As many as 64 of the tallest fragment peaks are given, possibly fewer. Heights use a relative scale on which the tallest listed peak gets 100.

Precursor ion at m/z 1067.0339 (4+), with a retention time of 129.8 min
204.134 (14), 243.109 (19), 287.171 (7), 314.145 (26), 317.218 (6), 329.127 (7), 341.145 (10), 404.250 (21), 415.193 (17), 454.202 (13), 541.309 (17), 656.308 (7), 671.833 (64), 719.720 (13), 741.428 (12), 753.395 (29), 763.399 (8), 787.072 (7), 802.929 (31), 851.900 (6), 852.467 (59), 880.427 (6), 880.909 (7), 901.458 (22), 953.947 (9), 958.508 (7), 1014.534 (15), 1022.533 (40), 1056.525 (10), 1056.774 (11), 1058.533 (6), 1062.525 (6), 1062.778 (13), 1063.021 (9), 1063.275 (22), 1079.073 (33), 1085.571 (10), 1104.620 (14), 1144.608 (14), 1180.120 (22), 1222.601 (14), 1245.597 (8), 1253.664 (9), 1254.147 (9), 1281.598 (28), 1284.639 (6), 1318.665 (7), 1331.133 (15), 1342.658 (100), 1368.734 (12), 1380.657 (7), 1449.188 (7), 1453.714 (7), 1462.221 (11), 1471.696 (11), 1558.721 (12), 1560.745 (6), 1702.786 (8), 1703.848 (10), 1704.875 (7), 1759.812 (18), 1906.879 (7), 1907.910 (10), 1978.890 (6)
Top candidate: [Carbamyl]-AQATGKPPQYIAVHVVPDQLMAFGGSSEPC[Carbamidomethyl]ALC[Carbamidomethyl]SLHSIGK
Confidence: high
Other possibilities: none found
Modified residues: carbamylation on the N-terminus, carbamidomethylation on C30 and carbamidomethylation on C33
Chemical formula: C186H294N52O57S3
Theoretical neutral mass: 4264.0868 Da
Explained intensity: 88%
From protein: Macrophage migration inhibitory factor (MIF, P14174)
Position in protein: 28-67
Species: Homo sapiens
Peaks accounted for: 204.13 y2+, 243.11 b2+, 287.17 internal TGK, 314.15 b3+, 317.22 y3+, 329.13 internal PC[Carbamidomethyl]A, 341.15 internal PDQ, 404.25 y4+, 415.19 b4+, 454.20 b5-H2O+, 541.31 y5+, 656.31 internal PDQLMA, 671.83 y12++, 719.72 b20+++, 741.43 y7+, 753.40 b14++, 763.40 b21+++, 787.07 b22+++, 802.93 b15++, 851.90 y16++, 852.47 b16++, 901.46 y8+, 953.95 y18++, 958.51 b18++, 1014.53 y9+, 1022.53 b19++, 1062.53 parent-H2O++++, 1062.78 parent-NH3++++, 1063.02 parent-NH3++++ iso1, 1063.28 parent-NH3++++ iso2, 1079.07 b20++, 1085.57 y10+, 1144.61 b21++, 1180.12 b22++, 1222.60 y34+++, 1245.60 y11+, 1253.66 b23++, 1281.60 y24++, 1331.13 y25++, 1342.66 y12+, 1368.73 b13+, 1380.66 y26++, 1449.19 y27++, 1462.22 b28++, 1471.70 y13+, 1558.72 y14+, 1702.79 y16+, 1759.81 y17+, 1906.88 y18+

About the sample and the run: Species: Homo sapiens. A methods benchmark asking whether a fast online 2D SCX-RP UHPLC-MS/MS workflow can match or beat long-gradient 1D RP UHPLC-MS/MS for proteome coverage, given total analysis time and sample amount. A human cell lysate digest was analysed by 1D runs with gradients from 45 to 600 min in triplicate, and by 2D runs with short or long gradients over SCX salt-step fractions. The sample: run type: fraction series; material: cell lysate tryptic digest; method: 2D SCX-RP UHPLC-MS/MS, long gradients; fraction: SCX 500 mM salt step. Ion dissociation was performed by HCD.